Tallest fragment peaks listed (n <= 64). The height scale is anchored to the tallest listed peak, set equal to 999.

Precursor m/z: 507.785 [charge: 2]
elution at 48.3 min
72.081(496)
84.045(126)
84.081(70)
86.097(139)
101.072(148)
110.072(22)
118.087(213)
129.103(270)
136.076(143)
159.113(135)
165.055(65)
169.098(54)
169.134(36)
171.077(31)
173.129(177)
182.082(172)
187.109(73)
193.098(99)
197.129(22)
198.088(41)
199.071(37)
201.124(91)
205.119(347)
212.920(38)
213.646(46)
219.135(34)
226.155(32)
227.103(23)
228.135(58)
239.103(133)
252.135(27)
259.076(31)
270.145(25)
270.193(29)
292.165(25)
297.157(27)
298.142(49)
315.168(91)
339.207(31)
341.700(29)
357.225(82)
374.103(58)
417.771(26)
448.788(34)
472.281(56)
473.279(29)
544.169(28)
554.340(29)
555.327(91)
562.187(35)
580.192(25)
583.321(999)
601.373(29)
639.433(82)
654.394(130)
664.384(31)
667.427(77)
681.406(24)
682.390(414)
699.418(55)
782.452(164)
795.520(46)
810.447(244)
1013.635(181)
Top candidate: RLSPEVQSV
Reliability: confident, 99%
Mods: none
Chemical formula: C43H75N13O15
Theoretical neutral mass: 1013.5506 Da
Bonds covered: 6 of 8
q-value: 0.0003
Taxon: Homo sapiens
Order not shown by the fragments: R1-L2, P4-E5
Annotation:
72.081(496) immonium V
84.045(126) immonium E-H2O
84.081(70) n/a
86.097(139) immonium L/I
101.072(148) immonium Q
110.072(22) n/a
118.087(213) y1
129.103(270) n/a
136.076(143) n/a
159.113(135) n/a
165.055(65) n/a
169.098(54) n/a
169.134(36) n/a
171.077(31) n/a
173.129(177) LS-CO internal
182.082(172) n/a
187.109(73) y2-H2O
193.098(99) n/a
197.129(22) n/a
198.088(41) n/a
199.071(37) n/a
201.124(91) LS internal
205.119(347) y2
212.920(38) n/a
213.646(46) n/a
219.135(34) n/a
226.155(32) n/a
227.103(23) PE internal
228.135(58) VQ internal
239.103(133) n/a
252.135(27) n/a
259.076(31) n/a
270.145(25) n/a
270.193(29) b2
292.165(25) b5²⁺
297.157(27) n/a
298.142(49) n/a
315.168(91) y3-H2O
339.207(31) n/a
341.700(29) b6²⁺
357.225(82) b3
374.103(58) n/a
417.771(26) n/a
448.788(34) n/a
472.281(56) n/a
473.279(29) n/a
544.169(28) n/a
554.340(29) n/a
555.327(91) a5
562.187(35) n/a
580.192(25) n/a
583.321(999) b5
601.373(29) n/a
639.433(82) n/a
654.394(130) a6
664.384(31) b6-H2O
667.427(77) n/a
681.406(24) n/a
682.390(414) b6
699.418(55) n/a
782.452(164) a7
795.520(46) n/a
810.447(244) b7
1013.635(181) n/a

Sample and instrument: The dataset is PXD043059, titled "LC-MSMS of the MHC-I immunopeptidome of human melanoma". The sample comes from Homo sapiens. The experiment did not involve protease digestion of the sample. Tandem mass spectra were obtained on orbitrap.